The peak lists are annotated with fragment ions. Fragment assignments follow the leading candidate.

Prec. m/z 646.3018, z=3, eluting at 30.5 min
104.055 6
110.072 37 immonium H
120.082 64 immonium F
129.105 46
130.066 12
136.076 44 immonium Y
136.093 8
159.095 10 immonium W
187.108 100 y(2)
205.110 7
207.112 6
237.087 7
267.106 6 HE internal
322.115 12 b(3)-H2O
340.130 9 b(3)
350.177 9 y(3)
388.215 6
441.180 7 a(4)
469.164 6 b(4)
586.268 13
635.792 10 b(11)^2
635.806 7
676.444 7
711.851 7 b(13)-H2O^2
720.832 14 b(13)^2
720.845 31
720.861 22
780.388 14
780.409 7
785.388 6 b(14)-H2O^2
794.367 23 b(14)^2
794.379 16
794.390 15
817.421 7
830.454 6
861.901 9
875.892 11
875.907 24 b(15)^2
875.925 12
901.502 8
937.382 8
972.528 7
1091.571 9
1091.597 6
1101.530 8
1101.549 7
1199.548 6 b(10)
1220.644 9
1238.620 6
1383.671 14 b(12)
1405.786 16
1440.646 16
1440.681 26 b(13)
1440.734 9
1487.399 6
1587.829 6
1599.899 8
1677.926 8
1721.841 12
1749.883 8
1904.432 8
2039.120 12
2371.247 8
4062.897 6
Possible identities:
1. SDHEATLRCWALGFYPA (confident)
Modifications: none; Molecular formula: C88H125N23O25S; Calculated mass: 1935.8938 Da; Bonds covered: 8 of 16; Observed mass: 1935.884 Da

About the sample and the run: Species: Homo sapiens. Recorded for this sample: run type: fraction series; strain: IHW09004; material: HLA-homozygous B lymphoblastoid cells; medium: RPMI with 15% fetal bovine serum and sodium pyruvate; extract: HLA-DQ-bound peptides (SPVL3 antibody affinity eluate); fraction: RP-HPLC fraction 26. Was there a digestion step? No, the peptides were measured without protease treatment. Acquisition instrument: TripleTOF 5600.